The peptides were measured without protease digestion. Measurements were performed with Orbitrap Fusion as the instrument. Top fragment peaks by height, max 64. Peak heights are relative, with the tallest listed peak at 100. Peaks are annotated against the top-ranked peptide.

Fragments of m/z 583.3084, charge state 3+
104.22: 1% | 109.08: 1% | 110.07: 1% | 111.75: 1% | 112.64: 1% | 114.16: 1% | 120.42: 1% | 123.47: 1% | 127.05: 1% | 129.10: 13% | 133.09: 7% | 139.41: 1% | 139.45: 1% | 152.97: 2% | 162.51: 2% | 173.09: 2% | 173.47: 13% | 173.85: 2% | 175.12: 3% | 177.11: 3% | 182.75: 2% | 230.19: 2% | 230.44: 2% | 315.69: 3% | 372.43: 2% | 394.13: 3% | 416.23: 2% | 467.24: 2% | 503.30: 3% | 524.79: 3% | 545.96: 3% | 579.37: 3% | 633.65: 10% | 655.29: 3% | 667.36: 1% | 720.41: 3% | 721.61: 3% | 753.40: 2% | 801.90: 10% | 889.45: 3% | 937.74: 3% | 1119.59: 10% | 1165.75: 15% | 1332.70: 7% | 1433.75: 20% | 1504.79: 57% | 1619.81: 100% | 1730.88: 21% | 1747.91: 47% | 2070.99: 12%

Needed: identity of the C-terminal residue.
The residue is arginine (R).

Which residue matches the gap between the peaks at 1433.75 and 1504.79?
Spacing 71.04 -> alanine (A), residue mass 71.04.

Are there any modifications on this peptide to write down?
No, none to report.

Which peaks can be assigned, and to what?
- 175.12: y1 +R
- 315.69: y5(2+)
- 1119.59: y10
- 1332.70: y12 +NV
- 1433.75: y13 +T
- 1504.79: y14 +A
- 1619.81: y15 +D
- 889.45: y7-17
- 801.90: y15-17(2+)
- 753.40: b8-18
- 1747.91: p
- 173.09: internal-AT

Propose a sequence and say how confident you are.
KDATNVAAAFEEAVRR
How sure: 0.99

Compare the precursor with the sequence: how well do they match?
Expected m/z 583.3077; deviation +1.2 ppm.

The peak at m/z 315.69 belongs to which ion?
The ion observed at m/z 315.69 is y5(2+). It represents the last 5 residues (EAVRR), charge 2+.